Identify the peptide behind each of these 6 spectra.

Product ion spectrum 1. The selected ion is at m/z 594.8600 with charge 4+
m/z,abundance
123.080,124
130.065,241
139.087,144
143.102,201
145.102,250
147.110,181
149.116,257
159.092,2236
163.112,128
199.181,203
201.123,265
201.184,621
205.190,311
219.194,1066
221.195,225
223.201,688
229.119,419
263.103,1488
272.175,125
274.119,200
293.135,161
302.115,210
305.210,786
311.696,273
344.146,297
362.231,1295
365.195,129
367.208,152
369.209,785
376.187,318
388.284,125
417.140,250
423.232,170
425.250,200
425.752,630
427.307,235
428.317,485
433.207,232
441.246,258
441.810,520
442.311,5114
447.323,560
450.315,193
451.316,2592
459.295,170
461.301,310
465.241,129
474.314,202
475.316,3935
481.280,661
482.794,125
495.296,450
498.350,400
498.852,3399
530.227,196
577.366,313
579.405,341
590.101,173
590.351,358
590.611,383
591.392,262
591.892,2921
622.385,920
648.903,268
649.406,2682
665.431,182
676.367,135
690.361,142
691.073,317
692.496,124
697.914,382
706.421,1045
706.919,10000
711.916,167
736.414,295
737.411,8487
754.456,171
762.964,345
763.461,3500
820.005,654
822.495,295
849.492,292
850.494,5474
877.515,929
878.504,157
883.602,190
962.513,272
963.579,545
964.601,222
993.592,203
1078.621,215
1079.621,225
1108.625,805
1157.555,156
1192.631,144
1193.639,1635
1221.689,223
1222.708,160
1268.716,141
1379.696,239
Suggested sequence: [+304.2054]-GIFDLIDDWLK[+304.2054]K[+304.2054] selected as M+1 (almost certain, 99%)
Fragment assignments: Imm-W (159.09); int(DL-CO) (201.12); int(DL) (229.12); int(FD) (263.10); int(DW-CO) (274.12); int(DW) (302.12); cleaved tag (305.21); int(IDD) (344.15); b1 (362.23); int(IFD) (376.19); int(DDW) (417.14); y2(2+) (442.31); a2 (447.32); y1 (451.32); b2 (475.32); y3(2+) (498.85); precursor-H2O(4+) (590.10); precursor-NH3(4+) (590.35); y4(2+) (591.89); b3 (622.39); y5(2+) (649.41); y6-H2O(2+) (697.91); y6(2+) (706.92); b4 (737.41); y7-H2O(2+) (754.46); y7(2+) (763.46); y8(2+) (820.01); a5 (822.50); b5 (850.49); y9(2+) (877.52); b6 (963.58); b8 (1193.64)

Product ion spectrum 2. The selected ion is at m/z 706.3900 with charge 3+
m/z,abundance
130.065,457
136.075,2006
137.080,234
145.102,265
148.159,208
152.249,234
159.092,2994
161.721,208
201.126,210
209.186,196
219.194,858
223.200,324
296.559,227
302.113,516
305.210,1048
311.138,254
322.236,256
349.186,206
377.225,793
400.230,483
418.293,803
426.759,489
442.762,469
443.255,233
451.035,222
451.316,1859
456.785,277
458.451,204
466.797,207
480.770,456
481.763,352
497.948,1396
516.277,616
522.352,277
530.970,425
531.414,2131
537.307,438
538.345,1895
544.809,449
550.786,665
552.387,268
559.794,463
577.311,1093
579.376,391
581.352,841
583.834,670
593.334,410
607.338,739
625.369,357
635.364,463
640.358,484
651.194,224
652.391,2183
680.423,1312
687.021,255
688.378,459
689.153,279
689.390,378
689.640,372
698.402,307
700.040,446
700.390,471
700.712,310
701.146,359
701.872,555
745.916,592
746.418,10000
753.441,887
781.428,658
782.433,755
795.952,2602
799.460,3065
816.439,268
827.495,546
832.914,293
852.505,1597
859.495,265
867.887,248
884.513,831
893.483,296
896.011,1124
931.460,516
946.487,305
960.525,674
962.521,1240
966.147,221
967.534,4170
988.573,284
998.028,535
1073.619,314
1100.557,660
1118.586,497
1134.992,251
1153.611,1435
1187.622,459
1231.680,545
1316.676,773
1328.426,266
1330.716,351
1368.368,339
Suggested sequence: [+304.2054]-ATYLVDWYFNSK[+304.2054] selected as M+2 (almost certain, 99%)
Fragment assignments: Imm-Y (136.08); Imm-Y iso1 (137.08); Imm-W (159.09); cleaved tag (305.21); y4(2+) (400.23); y1 (451.32); y5(2+) (481.76); y2 (538.35); y3-NH3 (635.36); b3 (640.36); y3 (652.39); precursor-NH3(3+) (700.04); b4 (753.44); y4-NH3 (782.43); y4 (799.46); b5 (852.51); y5 (962.52); b6 (967.53); b7 (1153.61); b8 (1316.68)

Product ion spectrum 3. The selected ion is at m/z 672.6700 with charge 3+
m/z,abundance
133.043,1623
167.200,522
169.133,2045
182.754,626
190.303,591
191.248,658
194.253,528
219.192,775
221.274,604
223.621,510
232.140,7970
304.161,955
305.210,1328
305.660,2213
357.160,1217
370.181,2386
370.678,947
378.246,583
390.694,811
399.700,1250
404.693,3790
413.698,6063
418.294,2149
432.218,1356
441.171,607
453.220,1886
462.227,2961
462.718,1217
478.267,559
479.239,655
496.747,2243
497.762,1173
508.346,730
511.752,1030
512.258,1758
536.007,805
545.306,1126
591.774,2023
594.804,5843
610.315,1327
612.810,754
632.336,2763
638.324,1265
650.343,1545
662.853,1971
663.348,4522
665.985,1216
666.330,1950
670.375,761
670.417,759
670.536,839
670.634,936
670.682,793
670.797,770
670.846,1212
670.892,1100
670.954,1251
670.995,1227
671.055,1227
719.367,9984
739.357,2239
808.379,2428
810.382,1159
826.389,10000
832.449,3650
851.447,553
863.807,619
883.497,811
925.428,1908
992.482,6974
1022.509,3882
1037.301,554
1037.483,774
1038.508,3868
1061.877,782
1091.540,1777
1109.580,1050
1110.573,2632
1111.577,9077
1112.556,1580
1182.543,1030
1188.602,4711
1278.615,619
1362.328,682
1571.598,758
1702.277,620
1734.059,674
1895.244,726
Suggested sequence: [+304.2054]-SAM[+15.9949]ESPVC[+57.0215]LSSIQER selected as M+2 (almost certain, 99%)
Fragment assignments: Imm-C(cam) (133.04); y2 (304.16); cleaved tag (305.21); int(PVC[+57.0215]) (357.16); y3 (432.22); y8(2+) (496.75); y4 (545.31); y10(2+) (594.80); b3 (610.32); y5 (632.34); y11(2+) (638.32); precursor-NH3(3+) (666.33); y6 (719.37); b4 (739.36); b5-H2O (808.38); b5 (826.39); y7 (832.45); y8 (992.48); b7 (1022.51); y9 (1091.54); b8 (1182.54); y10 (1188.60)

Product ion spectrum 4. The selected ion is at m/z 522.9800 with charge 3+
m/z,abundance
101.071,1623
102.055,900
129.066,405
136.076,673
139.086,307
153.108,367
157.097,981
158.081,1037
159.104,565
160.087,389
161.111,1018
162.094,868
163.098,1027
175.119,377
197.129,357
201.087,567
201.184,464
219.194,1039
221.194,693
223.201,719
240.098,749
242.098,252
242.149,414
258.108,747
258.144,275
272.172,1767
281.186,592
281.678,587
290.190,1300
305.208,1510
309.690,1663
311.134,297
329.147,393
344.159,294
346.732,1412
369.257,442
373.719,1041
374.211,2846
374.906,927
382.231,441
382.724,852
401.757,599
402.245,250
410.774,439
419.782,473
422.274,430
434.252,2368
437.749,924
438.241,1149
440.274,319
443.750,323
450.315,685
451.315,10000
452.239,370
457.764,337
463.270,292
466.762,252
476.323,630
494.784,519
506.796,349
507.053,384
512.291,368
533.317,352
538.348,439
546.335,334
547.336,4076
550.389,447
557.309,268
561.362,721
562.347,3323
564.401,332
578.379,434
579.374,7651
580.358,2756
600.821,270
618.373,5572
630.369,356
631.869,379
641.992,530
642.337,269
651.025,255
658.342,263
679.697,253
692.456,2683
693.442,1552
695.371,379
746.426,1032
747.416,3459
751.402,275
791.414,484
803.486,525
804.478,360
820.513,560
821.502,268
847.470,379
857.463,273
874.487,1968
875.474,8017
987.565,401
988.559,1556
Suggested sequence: [+304.2054]-ELAQ[+0.9840]QIQK[+304.2054] (highly likely, 85%); or [+304.2054]-ELAQQ[+0.9840]IQK[+304.2054] (less likely, 15%)
Same sequence; the site is what is uncertain.
Fragment assignments (first sequence): Imm-Q (101.07); Imm-E (102.06); int(AQ[+0.9840]) (201.09); int(QI) (242.15); int(Q[+0.9840]Q) (258.11); y2-NH3(2+) (281.68); y2(2+) (290.19); cleaved tag (305.21); y3(2+) (346.73); y4-NH3(2+) (402.25); b1 (434.25); y1 (451.32); b2 (547.34); y2-H2O (561.36); y2-NH3 (562.35); y2 (579.37); b3 (618.37); y3 (692.46); b4 (747.42); y4-NH3 (803.49); y4 (820.51); b5-H2O (857.46); b5 (875.47); b6 (988.56)

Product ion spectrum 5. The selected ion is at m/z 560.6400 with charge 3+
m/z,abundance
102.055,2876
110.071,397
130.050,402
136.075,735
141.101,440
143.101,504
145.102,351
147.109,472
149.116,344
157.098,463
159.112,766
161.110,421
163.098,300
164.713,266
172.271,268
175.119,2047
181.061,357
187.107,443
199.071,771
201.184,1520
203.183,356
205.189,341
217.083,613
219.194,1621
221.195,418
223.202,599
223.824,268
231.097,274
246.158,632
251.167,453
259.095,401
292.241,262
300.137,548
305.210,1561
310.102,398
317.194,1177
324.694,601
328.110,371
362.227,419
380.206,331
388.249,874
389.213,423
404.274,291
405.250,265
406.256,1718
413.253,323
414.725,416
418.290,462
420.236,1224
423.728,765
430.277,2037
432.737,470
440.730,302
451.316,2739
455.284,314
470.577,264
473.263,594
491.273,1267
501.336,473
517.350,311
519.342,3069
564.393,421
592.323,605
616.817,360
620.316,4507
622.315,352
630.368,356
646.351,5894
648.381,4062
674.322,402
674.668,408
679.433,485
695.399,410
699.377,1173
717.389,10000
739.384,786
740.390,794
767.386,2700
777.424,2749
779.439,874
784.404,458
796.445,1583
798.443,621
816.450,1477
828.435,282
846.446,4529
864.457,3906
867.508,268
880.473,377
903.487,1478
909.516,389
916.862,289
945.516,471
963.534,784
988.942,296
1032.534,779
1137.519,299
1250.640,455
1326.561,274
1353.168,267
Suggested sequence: [+304.2054]-TLQ[+0.9840]ESVASELAAR (almost certain, 99%)
Fragment assignments: Imm-E (102.06); int(SV-CO) (159.11); y1 (175.12); int(SV) (187.11); int(ES-H2O) (199.07); int(ES) (217.08); y2 (246.16); cleaved tag (305.21); y3 (317.19); b1 (406.26); y4-NH3 (413.25); y4 (430.28); b2-H2O (501.34); b2 (519.34); b3-H2O (630.37); y6 (646.35); b3 (648.38); y7-H2O (699.38); y7 (717.39); b4 (777.42); y8-H2O (798.44); y8 (816.45); b5-H2O (846.45); b5 (864.46); y9 (903.49); b6-H2O (945.52); b6 (963.53); y10 (1032.53); b9 (1250.64)

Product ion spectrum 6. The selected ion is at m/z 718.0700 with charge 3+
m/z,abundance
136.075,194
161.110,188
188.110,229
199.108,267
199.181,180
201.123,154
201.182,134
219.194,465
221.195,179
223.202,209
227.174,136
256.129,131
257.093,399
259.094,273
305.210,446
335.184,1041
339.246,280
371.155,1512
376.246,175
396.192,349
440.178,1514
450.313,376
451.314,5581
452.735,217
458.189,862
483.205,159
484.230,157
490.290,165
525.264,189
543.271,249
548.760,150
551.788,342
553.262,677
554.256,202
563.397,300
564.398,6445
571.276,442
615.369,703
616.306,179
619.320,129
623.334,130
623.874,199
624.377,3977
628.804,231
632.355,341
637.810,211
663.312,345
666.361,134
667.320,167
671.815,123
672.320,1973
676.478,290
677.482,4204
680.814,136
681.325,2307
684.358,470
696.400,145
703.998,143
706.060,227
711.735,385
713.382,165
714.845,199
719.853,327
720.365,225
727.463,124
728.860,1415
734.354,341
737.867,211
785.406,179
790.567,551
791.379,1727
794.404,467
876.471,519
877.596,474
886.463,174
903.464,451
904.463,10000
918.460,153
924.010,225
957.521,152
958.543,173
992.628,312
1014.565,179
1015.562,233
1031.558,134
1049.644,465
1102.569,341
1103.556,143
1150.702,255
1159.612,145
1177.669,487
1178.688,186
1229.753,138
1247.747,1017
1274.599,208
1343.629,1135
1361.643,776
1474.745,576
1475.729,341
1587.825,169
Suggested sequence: [+304.2054]-ANEDGLPTGDSLLIK[+304.2054] selected as M+1 (almost certain, 99%)
Fragment assignments: int(PT) (199.11); int(LL-CO) (199.18); int(SL) (201.12); int(LL) (227.17); int(PTG) (256.13); cleaved tag (305.21); y3(2+) (339.25); int(PTGD) (371.16); b1 (376.25); y1 (451.31); int(PTGDS) (458.19); b2 (490.29); y2 (564.40); y9-H2O(2+) (615.37); y9(2+) (624.38); y3 (677.48); precursor-H2O(3+) (711.74); b4 (734.35); y4 (790.57); b5 (791.38); a6 (876.47); y5 (877.60); b6-H2O (886.46); b6 (904.46); y6 (992.63); y7 (1049.64); b8 (1102.57); y8 (1150.70); y9-H2O (1229.75); y9 (1247.75); b10 (1274.60); b11-H2O (1343.63); b11 (1361.64); b12 (1474.75); b13 (1587.83)

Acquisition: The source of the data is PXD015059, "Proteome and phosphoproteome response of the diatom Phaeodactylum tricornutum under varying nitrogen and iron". Sampled organism(s): Phaeodactylum tricornutum. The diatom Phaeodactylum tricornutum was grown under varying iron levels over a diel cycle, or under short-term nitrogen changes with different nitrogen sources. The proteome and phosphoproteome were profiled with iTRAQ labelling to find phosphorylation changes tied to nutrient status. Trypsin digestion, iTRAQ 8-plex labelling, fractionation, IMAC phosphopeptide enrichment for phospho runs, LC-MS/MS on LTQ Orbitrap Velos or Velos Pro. Protease for the digest: trypsin. Measurements were performed with LTQ Orbitrap Velos as the instrument.